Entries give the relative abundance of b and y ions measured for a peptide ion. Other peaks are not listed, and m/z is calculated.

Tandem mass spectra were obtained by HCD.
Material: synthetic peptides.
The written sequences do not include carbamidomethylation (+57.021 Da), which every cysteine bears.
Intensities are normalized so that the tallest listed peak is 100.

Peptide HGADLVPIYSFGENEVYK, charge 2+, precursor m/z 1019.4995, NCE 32
147.113 8 y1
195.088 25 b2
266.125 12 b3
310.176 21 y2
381.152 45 b4
409.245 6 y3
483.756 1 b9^2+
494.236 57 b5
538.287 3 y4
593.304 100 b6
652.330 8 y5
690.357 3 b7
781.373 3 y6
803.441 7 b8
815.381 3 b15^2+
838.394 12 y7
966.504 6 b9
985.463 6 y8
1053.536 3 b10
1072.495 10 y9
1235.558 11 y10
1257.626 1 b12
1348.642 1 y11
1386.669 1 b13
1445.695 56 y12
1544.763 5 y13
1629.754 3 b15
1657.847 1 y14
1728.823 1 b16

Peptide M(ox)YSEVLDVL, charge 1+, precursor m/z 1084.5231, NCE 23
311.106 9 b2
398.138 3 b3
527.181 19 b4
558.350 3 y5
626.249 53 b5
687.392 3 y6
739.333 36 b6
774.424 3 y7
854.360 68 b7
953.428 100 b8

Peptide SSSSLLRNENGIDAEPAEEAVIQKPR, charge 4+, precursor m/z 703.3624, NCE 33
175.071 17 b2
175.119 3 y1
262.103 1 b3
272.172 16 y2
321.208 2 y5^2+
349.135 2 b4
370.742 2 y6^2+
400.267 11 y3
406.261 3 y7^2+
413.235 9 y11^3+
462.219 2 b5
470.782 3 y8^2+
487.749 2 b9^2+
528.325 22 y4
535.304 6 y9^2+
570.822 6 y10^2+
573.281 4 b11^2+
575.304 1 b6
619.349 100 y11^2+
641.409 29 y5
683.870 5 y12^2+
687.336 2 b13^2+
719.388 6 y13^2+
731.405 3 b7
740.478 16 y6
746.049 2 y20^3+
776.902 20 y14^2+
783.743 3 y21^3+
787.376 1 b15^2+
811.515 17 y7
821.438 2 y22^3+
833.444 1 y15^2+
845.448 2 b8
850.449 2 y23^3+
861.955 1 y16^2+
871.421 1 b17^2+
879.444 2 b25^3+
879.459 2 y24^3+
918.976 1 y17^2+
940.557 14 y8
974.490 4 b9
983.497 1 y18^2+
1000.464 2 b19^2+
1069.600 10 y9
1088.533 3 b10
1118.569 1 y20^2+
1140.637 7 y10
1145.555 13 b11
1237.690 26 y11
1258.639 2 b12
1366.733 1 y12
1373.666 1 b13
1552.797 1 y14

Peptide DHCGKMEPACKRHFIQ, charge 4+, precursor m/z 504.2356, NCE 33
127.050 1 b2^2+
147.076 100 y1
253.093 55 b2
260.160 12 y2
299.624 4 b5^2+
330.176 1 y7^3+
365.144 5 b6^2+
386.206 4 y9^3+
407.229 2 y3
413.124 12 b3
429.665 12 b7^2+
470.145 7 b4
490.885 1 b12^3+
494.761 3 y7^2+
513.710 1 b9^2+
530.279 8 y8^2+
534.606 2 y13^3+
536.571 3 b13^3+
544.288 2 y4
578.806 40 y9^2+
585.594 12 b14^3+
587.950 9 y14^3+
598.240 6 b5
623.289 15 b15^3+
643.327 5 y10^2+
700.389 2 y5
708.847 5 y11^2+
804.353 1 b13^2+
858.323 2 b7
877.887 1 b14^2+

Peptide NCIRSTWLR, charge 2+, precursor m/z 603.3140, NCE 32
175.119 100 y1
275.081 37 b2
288.203 10 y2
388.165 8 b3
459.716 5 b7^2+
466.277 13 y7^2+
474.282 11 y3
544.266 10 b4
546.293 7 y8^2+
575.330 13 y4
631.298 4 b5
662.362 39 y5
732.346 17 b6
918.425 38 b7
1031.509 47 b8

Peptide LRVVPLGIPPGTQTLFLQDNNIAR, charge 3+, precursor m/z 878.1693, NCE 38
175.119 25 y1
246.156 16 y2
270.192 5 b2
283.195 2 b5^2+
359.240 6 y3
368.247 2 b7^2+
369.261 4 b3
424.789 2 b8^2+
468.329 20 b4
472.251 1 y8^2+
473.283 7 y4
565.382 1 b5
587.326 55 y5
664.906 1 b13^2+
678.466 4 b6
702.353 29 y6
715.430 4 b14^2+
735.488 70 b7
771.972 1 b15^2+
830.411 40 y7
844.442 5 y15^2+
848.572 100 b8
892.968 26 y16^2+
943.496 38 y8
1090.564 46 y9
1099.699 3 b11
1200.746 3 b12
1203.648 14 y10
1304.696 14 y11
1328.805 1 b13
1429.853 2 b14
1432.754 4 y12
1533.802 2 y13
1590.823 4 y14
1687.876 6 y15
1784.929 2 y16

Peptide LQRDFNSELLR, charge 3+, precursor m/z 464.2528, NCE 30
175.119 41 y1
201.147 1 y3^2+
242.150 7 b2
257.143 9 b4^2+
288.203 43 y2
330.677 3 b5^2+
387.698 6 b6^2+
398.251 2 b3
401.287 100 y3
431.214 2 b7^2+
513.278 19 b4
530.330 49 y4
575.304 41 y9^2+
617.362 78 y5
639.333 82 y10^2+
660.346 26 b5
731.405 15 y6
774.389 26 b6
861.421 6 b7
990.464 7 b8
993.500 2 y8
1103.548 2 b9

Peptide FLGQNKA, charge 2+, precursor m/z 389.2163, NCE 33
218.150 100 y2
261.160 30 b2
315.682 1 y6^2+
318.181 2 b3
332.193 98 y3
446.240 15 b4
460.251 7 y4
517.273 100 y5
630.357 23 y6

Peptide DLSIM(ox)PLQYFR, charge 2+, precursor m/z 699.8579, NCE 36
175.119 10 y1
229.118 17 b2
316.150 17 b3
322.187 5 y2
412.227 3 y6^2+
485.251 7 y3
485.744 3 y7^2+
613.309 8 y4
726.393 6 y5
823.446 100 y6
970.482 15 y7
1083.566 2 y8